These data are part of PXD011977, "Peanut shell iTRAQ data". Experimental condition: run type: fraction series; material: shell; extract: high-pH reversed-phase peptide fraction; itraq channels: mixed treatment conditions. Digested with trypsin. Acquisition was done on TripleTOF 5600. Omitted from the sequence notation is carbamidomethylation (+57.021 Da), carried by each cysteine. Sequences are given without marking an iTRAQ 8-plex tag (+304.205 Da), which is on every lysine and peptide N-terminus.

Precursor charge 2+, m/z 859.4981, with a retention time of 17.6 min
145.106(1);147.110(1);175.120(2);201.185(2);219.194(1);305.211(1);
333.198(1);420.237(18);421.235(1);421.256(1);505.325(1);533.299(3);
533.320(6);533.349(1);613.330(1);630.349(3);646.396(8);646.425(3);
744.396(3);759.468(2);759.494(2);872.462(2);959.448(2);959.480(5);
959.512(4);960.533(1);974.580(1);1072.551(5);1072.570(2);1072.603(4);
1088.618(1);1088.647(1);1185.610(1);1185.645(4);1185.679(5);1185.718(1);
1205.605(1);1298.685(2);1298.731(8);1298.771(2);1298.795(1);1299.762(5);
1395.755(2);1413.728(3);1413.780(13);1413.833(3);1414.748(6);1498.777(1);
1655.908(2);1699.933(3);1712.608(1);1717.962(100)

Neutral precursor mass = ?
Neutral mass: 1716.982 Da; formula: (m/z − 1.00728) × 2.

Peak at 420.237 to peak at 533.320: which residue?
Between the peaks lies a gap of 113.083, matching leucine or isoleucine (L/I), for which the residue mass is 113.084.

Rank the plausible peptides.
DIIISQNPSISAR
Estimated confidence: 99%

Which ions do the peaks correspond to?
175.120 [y1], 305.211 [intact tag], 420.237 [b1], 505.325 [a2], 533.299 [y5], 533.320 [b2], 613.330 [y6-NH3], 630.349 [y6], 646.396 [b3], 744.396 [y7], 759.494 [b4], 872.462 [y8], 959.480 [y9], 974.580 [b6], 1072.570 [y10], 1088.618 [b7], 1185.645 [y11], 1185.679 [b8], 1298.731 [y12], 1717.962 [precursor]

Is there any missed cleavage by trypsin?
Count: 0.